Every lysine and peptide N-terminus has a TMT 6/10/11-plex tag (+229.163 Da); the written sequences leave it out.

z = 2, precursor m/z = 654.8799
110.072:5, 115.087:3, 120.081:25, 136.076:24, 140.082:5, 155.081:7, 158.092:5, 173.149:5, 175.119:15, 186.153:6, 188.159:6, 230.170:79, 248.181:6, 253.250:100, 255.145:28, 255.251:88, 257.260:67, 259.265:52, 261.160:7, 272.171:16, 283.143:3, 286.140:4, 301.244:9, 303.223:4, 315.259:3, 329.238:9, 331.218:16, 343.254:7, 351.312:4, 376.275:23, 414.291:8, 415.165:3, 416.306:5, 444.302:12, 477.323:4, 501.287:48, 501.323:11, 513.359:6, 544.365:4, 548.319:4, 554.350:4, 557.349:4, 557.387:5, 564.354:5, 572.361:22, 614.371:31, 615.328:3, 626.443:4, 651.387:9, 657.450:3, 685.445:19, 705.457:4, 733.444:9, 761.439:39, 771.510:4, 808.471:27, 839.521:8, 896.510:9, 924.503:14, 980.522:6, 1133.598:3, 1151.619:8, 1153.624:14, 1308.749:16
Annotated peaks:
120.08 imm. F
136.08 imm. Y
158.09 y1-NH3
175.12 y1
230.17 tag ion
255.15 y2-NH3
272.17 y2
286.14 GDI internal
301.24 a1
329.24 b1
501.29 b3
548.32 y4
614.37 b4
733.44 a5
761.44 b5
808.47 y6
896.51 a6
924.50 b6
980.52 y8
1308.75 precursor
What it could be:
1. VGDIFYIPR: 99%
Molecular formula: C60[13C]4H98N13[15N]O15
Theoretical neutral mass: 1307.7441 Da
Precursor error: +0.9 ppm
Bonds covered: 7 of 8
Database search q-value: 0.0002
Measured neutral mass: 1307.745 Da

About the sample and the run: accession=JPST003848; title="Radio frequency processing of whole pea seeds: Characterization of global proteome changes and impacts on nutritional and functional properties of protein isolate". The sample was obtained from Lathyrus oleraceus subsp. oleraceus. Experimental condition: material: seed protein isolate. Protease: trypsin. Acquisition was done on Q Exactive.